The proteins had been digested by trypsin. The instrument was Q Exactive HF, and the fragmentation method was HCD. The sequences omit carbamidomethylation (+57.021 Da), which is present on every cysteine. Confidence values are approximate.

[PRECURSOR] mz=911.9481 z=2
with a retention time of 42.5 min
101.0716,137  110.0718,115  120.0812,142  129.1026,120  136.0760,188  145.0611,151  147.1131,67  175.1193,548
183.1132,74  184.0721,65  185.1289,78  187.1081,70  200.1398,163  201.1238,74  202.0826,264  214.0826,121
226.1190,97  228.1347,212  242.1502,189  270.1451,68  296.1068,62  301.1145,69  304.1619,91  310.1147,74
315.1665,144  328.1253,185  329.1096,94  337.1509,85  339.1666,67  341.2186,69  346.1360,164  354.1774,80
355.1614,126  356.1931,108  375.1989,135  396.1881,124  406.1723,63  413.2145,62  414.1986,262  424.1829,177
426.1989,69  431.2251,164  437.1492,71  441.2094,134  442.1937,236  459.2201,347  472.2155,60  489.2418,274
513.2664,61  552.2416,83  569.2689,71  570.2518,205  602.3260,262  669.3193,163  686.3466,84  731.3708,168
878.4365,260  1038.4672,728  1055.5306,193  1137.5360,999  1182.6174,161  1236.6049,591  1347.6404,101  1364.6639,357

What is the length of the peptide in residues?
Peptide length = 16 residues.

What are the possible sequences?
GSSNLQVVCFEINAER 0.99

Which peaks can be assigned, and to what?
101.0716 is immonium Q, 120.0812 is immonium F, 145.0611 is b2, 175.1193 is y1, 184.0721 is int(SN-H2O), 200.1398 is int(NL-CO), 202.0826 is int(SN), 214.0826 is b3-H2O, 228.1347 is int(NL), 242.1502 is int(LQ), 304.1619 is y2, 315.1665 is int(SNL), 328.1253 is b4-H2O, 329.1096 is b4-NH3, 341.2186 is int(LQV), 346.1360 is b4, 356.1931 is int(NLQ), 375.1989 is y3, 431.2251 is a5, 437.1492 is int(CFE), 441.2094 is b5-H2O, 442.1937 is b5-NH3, 459.2201 is b5, 472.2155 is y4-NH3, 489.2418 is y4, 569.2689 is y9²⁺, 570.2518 is b6-NH3, 602.3260 is y5, 669.3193 is b7-NH3, 686.3466 is b7, 731.3708 is y6, 878.4365 is y7, 1038.4672 is y8, 1137.5360 is y9, 1236.6049 is y10, 1347.6404 is y11-NH3, 1364.6639 is y11

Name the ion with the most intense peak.
m/z 1137.5360 is due to y9, that is, the last 9 residues (VCFEINAER), charge 1+.

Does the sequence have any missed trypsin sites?
There are none.